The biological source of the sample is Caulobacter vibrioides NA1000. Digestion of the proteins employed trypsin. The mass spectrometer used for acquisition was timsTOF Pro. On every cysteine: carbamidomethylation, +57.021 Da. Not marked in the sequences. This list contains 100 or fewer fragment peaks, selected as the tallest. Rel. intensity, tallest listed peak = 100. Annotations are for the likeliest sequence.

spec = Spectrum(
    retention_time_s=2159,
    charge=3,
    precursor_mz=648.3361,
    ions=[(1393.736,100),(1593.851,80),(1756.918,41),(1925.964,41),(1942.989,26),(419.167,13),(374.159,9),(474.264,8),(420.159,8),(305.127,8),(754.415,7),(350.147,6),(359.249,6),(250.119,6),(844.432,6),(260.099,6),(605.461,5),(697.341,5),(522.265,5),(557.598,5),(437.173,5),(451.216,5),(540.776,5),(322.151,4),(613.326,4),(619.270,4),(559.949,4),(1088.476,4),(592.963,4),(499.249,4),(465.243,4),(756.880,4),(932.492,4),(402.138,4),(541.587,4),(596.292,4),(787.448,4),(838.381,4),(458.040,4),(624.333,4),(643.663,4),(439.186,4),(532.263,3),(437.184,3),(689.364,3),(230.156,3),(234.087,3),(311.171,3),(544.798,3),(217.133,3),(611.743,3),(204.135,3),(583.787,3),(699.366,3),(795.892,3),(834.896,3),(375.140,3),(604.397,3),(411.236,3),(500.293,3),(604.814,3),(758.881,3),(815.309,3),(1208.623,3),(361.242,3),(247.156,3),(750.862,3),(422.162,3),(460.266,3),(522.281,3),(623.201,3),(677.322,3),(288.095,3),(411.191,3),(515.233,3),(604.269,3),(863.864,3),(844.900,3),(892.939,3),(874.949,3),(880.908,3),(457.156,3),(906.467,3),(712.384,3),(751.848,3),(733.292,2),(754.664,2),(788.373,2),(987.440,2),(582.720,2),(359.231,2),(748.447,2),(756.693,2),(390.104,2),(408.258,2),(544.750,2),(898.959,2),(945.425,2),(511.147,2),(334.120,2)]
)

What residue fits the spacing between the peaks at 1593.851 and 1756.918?
It works out to 163.067, which fits tyrosine (Y) (residue mass 163.063).

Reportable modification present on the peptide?
No, there is none to report.

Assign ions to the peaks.
474.264 y4; 932.492 y8; 544.798 y9^2; 613.326 y10^2; 1393.736 y12; 1593.851 y14; 1756.918 y15; 350.147 b2; 437.184 b3; 1208.623 y10-NH3; 604.814 y10-NH3^2; 1942.989 parent

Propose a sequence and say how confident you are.
WYSIPAHRPFVDDLAR
Est. probability: 99%
Competing matches: n/a

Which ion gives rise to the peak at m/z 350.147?
The identity of the m/z 350.147 peak is b2: the first 2 residues (WY), charge 1+.

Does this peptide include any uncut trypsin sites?
It has none.

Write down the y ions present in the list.
y4, y8, y9, y10, y12, y14 and y15.

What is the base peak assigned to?
The ion y12 accounts for m/z 1393.736: the last 12 residues (PAHRPFVDDLAR), charge 1+.